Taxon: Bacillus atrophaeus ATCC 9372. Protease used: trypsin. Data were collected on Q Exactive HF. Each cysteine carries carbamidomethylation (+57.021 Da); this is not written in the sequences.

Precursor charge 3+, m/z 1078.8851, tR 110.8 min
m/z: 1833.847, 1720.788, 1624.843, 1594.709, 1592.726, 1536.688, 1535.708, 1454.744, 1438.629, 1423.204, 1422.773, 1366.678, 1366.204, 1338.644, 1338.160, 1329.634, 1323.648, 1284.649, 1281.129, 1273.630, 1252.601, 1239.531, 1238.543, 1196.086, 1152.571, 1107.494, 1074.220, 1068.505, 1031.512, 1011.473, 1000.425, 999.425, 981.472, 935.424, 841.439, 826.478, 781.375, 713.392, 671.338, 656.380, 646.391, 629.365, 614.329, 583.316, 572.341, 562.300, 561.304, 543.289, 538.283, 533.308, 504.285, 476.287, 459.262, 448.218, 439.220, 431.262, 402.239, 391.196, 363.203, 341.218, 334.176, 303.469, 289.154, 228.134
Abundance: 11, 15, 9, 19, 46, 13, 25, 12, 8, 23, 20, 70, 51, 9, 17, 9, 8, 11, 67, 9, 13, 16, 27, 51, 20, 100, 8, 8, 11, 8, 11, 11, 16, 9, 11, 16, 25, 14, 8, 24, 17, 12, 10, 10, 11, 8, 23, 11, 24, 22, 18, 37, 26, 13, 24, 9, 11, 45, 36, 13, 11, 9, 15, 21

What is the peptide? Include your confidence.
GIGYLGIGISGGEVGALKGPSIMPGGDQDVYEK - confident

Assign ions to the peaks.
b3 = 228.134, int IGY = 334.176, int LGIG = 341.218, a4 = 363.203, b4 = 391.196, y3 = 439.220, a5 = 476.287, b5 = 504.285, a6 = 533.308, y4 = 538.283, b6-H2O = 543.289, b6 = 561.304, b7-H2O = 656.380, b8-H2O = 713.392, y6 = 781.375, b9-H2O = 826.478, y8-H2O = 935.424, y19(2+) = 981.472, y10 = 1107.494, y23(2+) = 1152.571, y24(2+) = 1196.086, y11 = 1238.543, y25(2+) = 1252.601, y26(2+) = 1281.129, y28(2+) = 1366.204, y13 = 1438.629, y14 = 1535.708, y15 = 1592.726, y16 = 1720.788

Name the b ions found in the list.
b3, b4, b5 and b6.